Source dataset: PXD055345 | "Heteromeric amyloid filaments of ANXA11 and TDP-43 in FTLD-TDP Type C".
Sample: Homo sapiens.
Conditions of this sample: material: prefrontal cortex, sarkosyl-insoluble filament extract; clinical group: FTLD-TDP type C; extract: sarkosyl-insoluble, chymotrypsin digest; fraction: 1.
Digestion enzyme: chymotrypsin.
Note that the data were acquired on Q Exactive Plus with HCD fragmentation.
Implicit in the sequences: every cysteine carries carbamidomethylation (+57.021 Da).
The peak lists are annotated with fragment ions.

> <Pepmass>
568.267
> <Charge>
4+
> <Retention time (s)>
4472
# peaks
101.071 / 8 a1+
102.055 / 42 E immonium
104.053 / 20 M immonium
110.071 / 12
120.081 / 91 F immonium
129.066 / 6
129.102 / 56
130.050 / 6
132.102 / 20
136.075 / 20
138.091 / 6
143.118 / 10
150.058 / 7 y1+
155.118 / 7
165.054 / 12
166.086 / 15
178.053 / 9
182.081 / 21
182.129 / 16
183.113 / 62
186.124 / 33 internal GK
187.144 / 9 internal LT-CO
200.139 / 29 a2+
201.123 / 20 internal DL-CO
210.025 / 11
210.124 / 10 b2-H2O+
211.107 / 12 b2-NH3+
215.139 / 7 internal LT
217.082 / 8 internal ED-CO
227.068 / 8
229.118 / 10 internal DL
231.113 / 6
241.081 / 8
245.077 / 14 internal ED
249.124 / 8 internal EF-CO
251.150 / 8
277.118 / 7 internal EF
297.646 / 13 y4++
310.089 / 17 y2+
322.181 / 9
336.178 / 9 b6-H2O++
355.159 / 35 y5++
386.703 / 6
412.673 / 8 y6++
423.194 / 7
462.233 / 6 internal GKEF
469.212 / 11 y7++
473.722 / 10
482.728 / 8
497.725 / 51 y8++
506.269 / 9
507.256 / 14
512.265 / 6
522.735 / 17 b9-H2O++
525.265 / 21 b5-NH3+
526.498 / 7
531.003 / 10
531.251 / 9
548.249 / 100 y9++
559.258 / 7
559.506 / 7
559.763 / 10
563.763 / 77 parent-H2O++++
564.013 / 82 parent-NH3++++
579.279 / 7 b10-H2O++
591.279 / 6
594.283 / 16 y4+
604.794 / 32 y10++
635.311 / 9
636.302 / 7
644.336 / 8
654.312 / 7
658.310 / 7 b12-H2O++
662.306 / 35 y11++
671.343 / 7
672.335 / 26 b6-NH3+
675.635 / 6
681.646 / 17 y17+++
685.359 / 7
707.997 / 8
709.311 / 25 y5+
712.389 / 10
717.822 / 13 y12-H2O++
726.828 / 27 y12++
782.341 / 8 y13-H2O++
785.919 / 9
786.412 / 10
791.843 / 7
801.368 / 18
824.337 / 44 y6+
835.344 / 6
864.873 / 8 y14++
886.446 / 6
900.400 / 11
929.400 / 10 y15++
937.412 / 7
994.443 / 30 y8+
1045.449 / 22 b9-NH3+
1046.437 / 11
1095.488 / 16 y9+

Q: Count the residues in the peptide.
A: Residues: 19.

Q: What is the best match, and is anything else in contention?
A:
- QVGKEFEEDLTGIDDRKCM - 0.99

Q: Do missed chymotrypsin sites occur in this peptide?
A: 2 missed, following F6 and L10.

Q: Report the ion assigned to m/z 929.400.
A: m/z 929.400 is y15++: the last 15 residues (EFEEDLTGIDDRKCM), charge 2+.